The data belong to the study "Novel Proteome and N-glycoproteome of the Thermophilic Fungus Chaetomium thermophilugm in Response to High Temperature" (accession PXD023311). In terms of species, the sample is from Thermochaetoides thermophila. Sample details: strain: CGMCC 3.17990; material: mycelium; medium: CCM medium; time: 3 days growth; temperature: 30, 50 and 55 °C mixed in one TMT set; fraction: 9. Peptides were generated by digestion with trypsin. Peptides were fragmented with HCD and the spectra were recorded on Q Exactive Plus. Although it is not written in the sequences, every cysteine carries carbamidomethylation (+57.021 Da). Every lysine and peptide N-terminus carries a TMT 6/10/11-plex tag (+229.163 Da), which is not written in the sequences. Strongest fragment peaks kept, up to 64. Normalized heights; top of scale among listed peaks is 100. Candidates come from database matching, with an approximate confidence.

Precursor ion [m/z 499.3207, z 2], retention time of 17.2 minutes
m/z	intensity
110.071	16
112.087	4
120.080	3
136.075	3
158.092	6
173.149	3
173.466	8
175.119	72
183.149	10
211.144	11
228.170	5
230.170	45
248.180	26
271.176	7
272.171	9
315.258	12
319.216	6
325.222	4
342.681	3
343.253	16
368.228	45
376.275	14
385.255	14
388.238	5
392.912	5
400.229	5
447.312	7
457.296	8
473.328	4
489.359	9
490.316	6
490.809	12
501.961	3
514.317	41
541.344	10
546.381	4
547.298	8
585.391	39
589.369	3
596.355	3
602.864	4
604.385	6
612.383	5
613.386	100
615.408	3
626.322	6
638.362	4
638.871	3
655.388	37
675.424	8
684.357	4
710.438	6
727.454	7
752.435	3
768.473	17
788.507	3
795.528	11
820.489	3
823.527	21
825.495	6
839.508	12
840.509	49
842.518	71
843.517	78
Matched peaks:
112.087,immonium R-NH3
158.092,y1-NH3
175.119,y1
183.149,int. PL-CO
211.144,int. PL
230.170,tag ion
271.176,y5++
315.258,a1
343.253,b1
368.228,y3-NH3
385.255,y3
457.296,b2
490.316,prec-H2O++
490.809,prec-NH3++
514.317,b3
541.344,y5
585.391,a4
596.355,b4-NH3
613.386,b4
638.362,y6-NH3
655.388,y6
710.438,b5
795.528,a6
823.527,b6
First choice: INGVPLR (0.99)
Chemical formula: C42[13C]4H81N12[15N]O11
Precursor mass error: -1.5 ppm
Explained intensity: 55%
Bonds covered: 6 of 6
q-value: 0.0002
Source protein: 60S ribosomal protein L6 (CTHT_0009640, G0S0D6)
Position in protein: 89-95
Taxon: Chaetomium thermophilum